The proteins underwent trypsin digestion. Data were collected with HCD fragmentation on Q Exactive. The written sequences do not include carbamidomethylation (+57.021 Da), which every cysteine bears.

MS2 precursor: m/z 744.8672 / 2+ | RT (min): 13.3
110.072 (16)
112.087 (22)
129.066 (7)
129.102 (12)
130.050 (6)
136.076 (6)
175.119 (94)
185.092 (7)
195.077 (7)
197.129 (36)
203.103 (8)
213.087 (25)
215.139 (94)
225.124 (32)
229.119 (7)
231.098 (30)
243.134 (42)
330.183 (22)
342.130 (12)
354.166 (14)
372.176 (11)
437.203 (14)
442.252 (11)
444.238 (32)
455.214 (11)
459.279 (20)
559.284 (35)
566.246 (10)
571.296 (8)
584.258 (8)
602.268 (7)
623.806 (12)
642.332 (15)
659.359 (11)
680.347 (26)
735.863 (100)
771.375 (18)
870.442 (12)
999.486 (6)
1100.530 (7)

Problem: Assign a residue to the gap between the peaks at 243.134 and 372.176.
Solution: Gap: 129.042 | Match: glutamate (E) | Residue mass: 129.043

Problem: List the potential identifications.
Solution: ELETEVEAEQRR (0.99)

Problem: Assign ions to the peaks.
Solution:
112.087: R-NH3 immonium
175.119: y1
203.103: int ET-CO
213.087: int ET-H2O
215.139: a2
225.124: b2-H2O
229.119: int EV
231.098: int ET
243.134: b2
354.166: b3-H2O
372.176: b3
442.252: y3-NH3
444.238: y7++
455.214: b4-H2O
459.279: y3
559.284: y9++
571.296: y4-NH3
584.258: b5-H2O
602.268: b5
623.806: y10++
642.332: y5-NH3
659.359: y5
680.347: y11++
735.863: p-H2O++
771.375: y6-NH3
870.442: y7-NH3
999.486: y8-NH3
1100.530: y9-NH3

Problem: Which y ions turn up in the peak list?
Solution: y1, y3, y5, y7, y9, y10 and y11.